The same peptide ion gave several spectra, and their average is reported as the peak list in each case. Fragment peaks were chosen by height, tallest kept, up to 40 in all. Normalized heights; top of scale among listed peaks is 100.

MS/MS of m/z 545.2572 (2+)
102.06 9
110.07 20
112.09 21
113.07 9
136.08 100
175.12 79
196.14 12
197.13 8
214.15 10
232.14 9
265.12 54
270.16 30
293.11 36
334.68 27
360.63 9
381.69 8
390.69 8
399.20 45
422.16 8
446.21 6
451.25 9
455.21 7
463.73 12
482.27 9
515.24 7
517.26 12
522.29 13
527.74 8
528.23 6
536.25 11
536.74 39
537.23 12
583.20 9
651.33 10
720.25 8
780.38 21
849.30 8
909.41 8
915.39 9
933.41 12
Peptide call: YEEEAHRR - 0.99
Molecular formula: C45H68N16O16; Protein: Keratin, type II cytoskeletal 78 (KRT78, Q8N1N4); Location: 201-208; Order not fixed by the main ion series: A5-R7
Fragment ions: y1 175.12, y4^2 270.16, y5^2 334.68, y6^2 399.20, y7^2 463.73, b2 293.11, b3 422.16, b7 915.39, y3-NH3 451.25, y4-NH3 522.29, y5-NH3 651.33, y6-NH3 780.38, y6-NH3^2 390.69, y7-NH3 909.41, y7-NH3^2 455.21, a2 265.12, prec-H2O^2 536.25, prec-NH3^2 536.74, imm E 102.06, imm H 110.07, imm R-NH3 112.09, imm Y 136.08

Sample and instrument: Source species: Homo sapiens. Fragmentation used: HCD.